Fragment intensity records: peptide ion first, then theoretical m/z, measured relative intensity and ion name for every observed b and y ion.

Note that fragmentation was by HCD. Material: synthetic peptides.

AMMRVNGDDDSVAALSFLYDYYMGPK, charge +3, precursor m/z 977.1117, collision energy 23
147.113 12 y1
244.166 16 y2
301.187 37 y3
432.228 19 y4
595.291 14 y5
596.740 9 b11^2
646.274 16 b12^2
681.792 52 b13^2
717.311 58 b14^2
758.354 22 y6
773.853 11 b15^2
817.369 21 b16^2
873.381 48 y7
875.386 16 b8
912.948 7 y16^2
947.445 20 b18^2
1036.444 100 y8
1149.529 53 y9
1296.597 38 y10
1298.605 17 y23^2
1362.578 10 b13
1383.629 41 y11
1433.615 20 b14
1496.713 9 y12

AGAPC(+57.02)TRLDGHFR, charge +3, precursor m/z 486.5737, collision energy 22
129.066 11 b2
175.119 3 y1
200.103 15 b3
258.638 1 y4^2
357.671 1 b7^2
414.213 2 b8^2
471.727 1 b9^2
501.267 3 y8^2
516.268 2 y4
568.767 1 b11^2
581.283 6 y9^2
629.809 100 y10^2
631.295 1 y5
642.301 6 b12^2
665.328 13 y11^2
693.838 23 y12^2
744.379 2 y6

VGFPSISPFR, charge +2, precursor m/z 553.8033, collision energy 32
157.097 9 b2
175.119 4 y1
304.166 6 b3
322.187 1 y2
353.698 1 y6^2
401.218 1 b4
402.224 52 y7^2
419.240 34 y3
475.758 11 y8^2
488.250 1 b5
506.272 16 y4
601.334 1 b6
619.356 9 y5
688.366 2 b7
706.388 21 y6
785.419 3 b8
803.441 100 y7
950.509 5 y8
1007.531 18 y9

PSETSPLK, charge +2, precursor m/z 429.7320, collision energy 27
147.113 26 y1
185.092 23 b2
260.197 3 y2
314.135 6 b3
357.250 16 y3
381.206 1 y7^2
415.182 4 b4
444.282 6 y4
502.214 10 b5
545.329 18 y5
599.267 4 b6
674.372 37 y6
712.351 5 b7
761.404 100 y7

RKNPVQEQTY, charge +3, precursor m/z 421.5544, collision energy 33
182.081 100 y1
283.129 19 y2
285.203 7 b2
298.187 11 b5^2
362.217 12 b6^2
399.246 31 b3
426.738 22 b7^2
490.767 6 b8^2
595.367 33 b5
723.426 27 b6
852.469 15 b7

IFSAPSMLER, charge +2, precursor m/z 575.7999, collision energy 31
175.119 6 y1
261.160 21 b2
304.162 2 y2
348.192 9 b3
366.689 14 y6^2
402.208 3 y7^2
417.246 3 y3
419.229 1 b4
519.258 1 y9^2
548.286 3 y4
635.318 5 y5
732.371 70 y6
803.408 15 y7
890.440 100 y8
1037.508 19 y9

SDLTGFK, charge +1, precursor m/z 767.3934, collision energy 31
147.113 12 y1
294.181 49 y2
316.150 14 b3
351.203 100 y3
417.198 14 b4
452.250 66 y4
474.219 23 b5
565.334 87 y5
621.288 27 b6

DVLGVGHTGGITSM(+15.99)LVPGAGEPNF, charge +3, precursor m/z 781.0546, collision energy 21
166.086 26 y1
215.103 7 b2
280.129 3 y2
377.182 49 y3
385.208 2 b4
671.327 24 b14^2
727.869 52 b15^2
777.403 40 b16^2
788.357 100 y8
887.426 7 y9
889.959 6 b19^2
918.470 5 b20^2
1006.532 9 b11
1088.539 7 b23^2
1107.579 4 b12

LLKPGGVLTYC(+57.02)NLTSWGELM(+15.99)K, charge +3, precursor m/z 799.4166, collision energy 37
147.113 60 y1
227.175 26 b2
294.148 100 y2
333.221 12 b7^2
407.232 66 y3
536.275 24 y4
593.296 100 y5
665.434 33 b7
778.519 27 b8
779.376 48 y6
866.408 51 y7
879.566 25 b9
967.455 60 y8
1042.630 19 b10
1080.539 21 y9
1194.582 18 y10

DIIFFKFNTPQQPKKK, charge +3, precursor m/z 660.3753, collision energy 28
147.113 8 y1
229.118 54 b2
275.208 4 y2
342.202 26 b3
427.266 19 y7^2
477.790 5 y8^2
489.271 7 b4
500.355 17 y4
534.812 3 y9^2
563.800 2 b9^2
608.346 9 y10^2
628.414 4 y5
636.339 4 b5
672.393 20 y11^2
745.928 45 y12^2
756.473 4 y6
819.462 100 y13^2
853.525 27 y7
876.004 86 y14^2
911.503 2 b7
917.007 4 b15^2
954.573 3 y8
1025.546 4 b8
1068.616 5 y9
1126.593 2 b9
1215.684 6 y10

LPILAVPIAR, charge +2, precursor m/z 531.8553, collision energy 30
175.119 15 y1
211.144 92 b2
324.228 45 b3
437.312 18 b4
456.293 49 y4
475.313 100 y9^2
508.349 15 b5
555.361 32 y5
607.418 8 b6
626.398 75 y6
739.482 76 y7
852.567 41 y8